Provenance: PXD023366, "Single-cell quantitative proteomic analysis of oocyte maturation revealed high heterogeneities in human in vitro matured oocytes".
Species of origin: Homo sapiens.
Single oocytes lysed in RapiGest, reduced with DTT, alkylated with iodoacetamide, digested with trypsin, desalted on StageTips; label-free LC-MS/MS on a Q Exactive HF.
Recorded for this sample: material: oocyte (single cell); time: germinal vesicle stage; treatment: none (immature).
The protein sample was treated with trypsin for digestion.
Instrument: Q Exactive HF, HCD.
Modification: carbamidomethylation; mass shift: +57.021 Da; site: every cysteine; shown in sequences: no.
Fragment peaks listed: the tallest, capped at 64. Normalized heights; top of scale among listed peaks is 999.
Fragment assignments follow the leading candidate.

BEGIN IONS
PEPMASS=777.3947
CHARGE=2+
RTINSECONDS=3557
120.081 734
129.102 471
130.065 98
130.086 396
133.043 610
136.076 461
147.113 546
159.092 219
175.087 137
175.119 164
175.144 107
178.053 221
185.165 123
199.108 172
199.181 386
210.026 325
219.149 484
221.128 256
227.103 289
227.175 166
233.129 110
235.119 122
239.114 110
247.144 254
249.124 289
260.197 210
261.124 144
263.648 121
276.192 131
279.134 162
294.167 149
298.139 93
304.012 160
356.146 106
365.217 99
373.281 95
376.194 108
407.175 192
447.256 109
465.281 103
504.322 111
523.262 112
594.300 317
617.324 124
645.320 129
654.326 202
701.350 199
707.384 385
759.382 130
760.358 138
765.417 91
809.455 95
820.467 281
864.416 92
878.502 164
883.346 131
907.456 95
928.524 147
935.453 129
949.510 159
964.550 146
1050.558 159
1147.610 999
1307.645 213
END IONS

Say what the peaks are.
immonium F = 120.081; immonium C(cam) = 133.043; y1 = 175.119; a2 = 219.149; b2 = 247.144; y3 = 376.194; b3 = 407.175; y4 = 523.262; y5 = 594.300; y11-H2O^2+ = 645.320; y11^2+ = 654.326; y6 = 707.384; y7 = 820.467; y8 = 949.510; y9 = 1050.558; y10 = 1147.610; y11 = 1307.645

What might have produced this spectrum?
FVCPTEIIAFSNR, 99%

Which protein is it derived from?
Peroxiredoxin-2 (PRDX2, P32119), residues 49 to 61.

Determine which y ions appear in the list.
y1, y3, y4, y5, y6, y7, y8, y9, y10 and y11.

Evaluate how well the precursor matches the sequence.
Theoretical m/z 777.3927; mass error +2.6 ppm.